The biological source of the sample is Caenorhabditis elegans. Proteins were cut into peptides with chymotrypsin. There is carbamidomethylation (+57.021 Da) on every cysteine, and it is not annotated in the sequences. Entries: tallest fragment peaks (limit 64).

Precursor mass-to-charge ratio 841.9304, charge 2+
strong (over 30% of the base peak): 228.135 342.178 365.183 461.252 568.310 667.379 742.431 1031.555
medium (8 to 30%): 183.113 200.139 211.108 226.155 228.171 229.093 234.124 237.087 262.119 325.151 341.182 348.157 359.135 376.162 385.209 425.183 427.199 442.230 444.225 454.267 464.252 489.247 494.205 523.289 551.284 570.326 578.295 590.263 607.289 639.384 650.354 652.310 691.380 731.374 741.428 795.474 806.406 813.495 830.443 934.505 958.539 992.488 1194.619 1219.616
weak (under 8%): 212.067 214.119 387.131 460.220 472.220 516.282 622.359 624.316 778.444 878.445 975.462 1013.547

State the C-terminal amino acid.
Tryptophan [W].

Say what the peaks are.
[(237.087, "y1"), (365.183, "y2"), (464.252, "y3"), (578.295, "y4"), (691.380, "y5"), (806.406, "y6"), (934.505, "y7"), (1031.555, "y8"), (516.282, "y8(2+)"), (1194.619, "y9"), (228.135, "b2"), (342.178, "b3"), (489.247, "b4"), (652.310, "b5"), (992.488, "b8"), (1219.616, "b10"), (348.157, "y2-NH3"), (1013.547, "y8-H2O"), (211.108, "b2-NH3"), (325.151, "b3-NH3"), (472.220, "b4-NH3"), (975.462, "b8-NH3"), (200.139, "a2"), (461.252, "a4"), (624.316, "a5"), (214.119, "int NV"), (226.155, "int PK"), (228.171, "int VK"), (229.093, "int NN"), (234.124, "int NF-CO"), (262.119, "int NF"), (341.182, "int PKD"), (376.162, "int NNF"), (425.183, "int NFY"), (442.230, "int DINV"), (454.267, "int PKDI"), (568.310, "int PKDIN"), (667.379, "int PKDINV")]

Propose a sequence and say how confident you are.
1) LNNFYPKDINVKW[Dioxidation] | 90%